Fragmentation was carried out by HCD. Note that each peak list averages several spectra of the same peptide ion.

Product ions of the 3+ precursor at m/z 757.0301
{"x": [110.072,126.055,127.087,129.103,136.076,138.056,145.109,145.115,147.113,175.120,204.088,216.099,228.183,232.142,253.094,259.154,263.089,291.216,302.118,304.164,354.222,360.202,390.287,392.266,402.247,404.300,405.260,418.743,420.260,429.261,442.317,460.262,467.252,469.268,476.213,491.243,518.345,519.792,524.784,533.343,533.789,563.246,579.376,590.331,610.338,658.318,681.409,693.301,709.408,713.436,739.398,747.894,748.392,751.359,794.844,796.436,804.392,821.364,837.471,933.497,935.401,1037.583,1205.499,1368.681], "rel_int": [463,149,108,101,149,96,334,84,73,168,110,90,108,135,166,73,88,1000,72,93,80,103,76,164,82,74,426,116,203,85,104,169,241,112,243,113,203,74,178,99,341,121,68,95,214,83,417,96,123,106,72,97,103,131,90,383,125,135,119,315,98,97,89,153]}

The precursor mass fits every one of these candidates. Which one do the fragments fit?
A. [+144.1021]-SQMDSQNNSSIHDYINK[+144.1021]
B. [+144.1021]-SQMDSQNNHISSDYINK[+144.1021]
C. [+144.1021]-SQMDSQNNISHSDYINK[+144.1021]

[+144.1021]-SQMDSQNNSSIHDYINK[+144.1021], labeled A. b and y ions matched: 14 for A, 12 for B and 12 for C.

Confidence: 99%
Annotation: 110.072 = H immonium, 136.076 = Y immonium, 145.109 = intact tag, 216.099 = int SQ, 232.142 = b1, 253.094 = int HD, 291.216 = y1, 360.202 = b2, 405.260 = y2, 467.252 = y6^2+, 491.243 = b3, 518.345 = y3, 681.409 = y4, 693.301 = b5, 751.359 = precursor-NH3^3+, 794.844 = b13^2+, 796.436 = y5, 821.364 = b6, 933.497 = y6, 935.401 = b7, 1205.499 = b10-H2O